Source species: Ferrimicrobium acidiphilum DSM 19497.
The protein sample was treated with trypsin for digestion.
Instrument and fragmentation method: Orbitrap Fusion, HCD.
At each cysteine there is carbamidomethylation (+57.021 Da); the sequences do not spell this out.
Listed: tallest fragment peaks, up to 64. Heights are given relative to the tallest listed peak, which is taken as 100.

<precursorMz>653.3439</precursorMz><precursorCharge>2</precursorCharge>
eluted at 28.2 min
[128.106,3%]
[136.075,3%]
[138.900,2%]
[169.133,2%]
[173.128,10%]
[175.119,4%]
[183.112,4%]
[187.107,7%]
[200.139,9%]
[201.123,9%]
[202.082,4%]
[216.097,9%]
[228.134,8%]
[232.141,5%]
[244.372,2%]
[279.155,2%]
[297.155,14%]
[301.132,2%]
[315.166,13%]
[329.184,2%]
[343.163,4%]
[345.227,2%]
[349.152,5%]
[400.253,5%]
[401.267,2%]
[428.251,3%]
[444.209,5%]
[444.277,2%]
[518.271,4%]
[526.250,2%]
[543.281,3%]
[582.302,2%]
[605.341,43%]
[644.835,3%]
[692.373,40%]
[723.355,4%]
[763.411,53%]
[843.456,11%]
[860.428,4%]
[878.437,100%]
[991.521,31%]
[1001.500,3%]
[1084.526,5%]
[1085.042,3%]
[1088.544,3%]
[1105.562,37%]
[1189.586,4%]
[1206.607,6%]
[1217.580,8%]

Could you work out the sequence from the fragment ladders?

The precursor appears at m/z 653.3439 with charge 2+; its neutral mass is 1304.673 Da.

y series, reading in from the C-terminus, initial value water plus a proton (19.018):
y1 175.119: +156.101 = R
y2 232.141: +57.022 = G
y3 345.227: +113.086 = L/I
y5 605.341: +260.114 = a gap that fits L/I + M(+15.99), or P + Y (order open)
y6 692.373: +87.032 = S
y7 763.411: +71.038 = A
y8 878.437: +115.026 = D
y9 991.521: +113.084 = L/I
y10 1105.562: +114.041 = N
y11 1206.607: +101.045 = T
Gap from the last y ion to MH+: 99.07 = V

b ladder (N-terminus first), start = proton (1.007):
b2 201.123: +200.116 = a gap that fits L/I + S, or T + V (order open)
b3 315.166: +114.043 = N
b4 428.251: +113.085 = L/I
b5 543.281: +115.030 = D

Partial sequence: VTNLDAS<gap 260.114>LGR. Any L could be I.

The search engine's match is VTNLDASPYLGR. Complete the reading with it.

Gap 260.114 -> PY (260.116)
Total: 1304.672 Da calculated, 1304.673 Da from the precursor.

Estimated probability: 99%
Interpreted peaks:
175.119	y1
232.141	y2
345.227	y3
605.341	y5
692.373	y6
763.411	y7
878.437	y8
991.521	y9
1105.562	y10
1206.607	y11
201.123	b2
315.166	b3
428.251	b4
543.281	b5
860.428	y8-H2O
1088.544	y10-NH3
1189.586	y11-NH3
183.112	b2-H2O
297.155	b3-H2O
526.250	b5-NH3
173.128	a2
400.253	a4
644.835	precursor-NH3++
200.139	NL-CO internal
216.097	TN internal
228.134	NL internal
329.184	TNL internal
343.163	NLD internal
444.209	TNLD internal
136.075	Imm-Y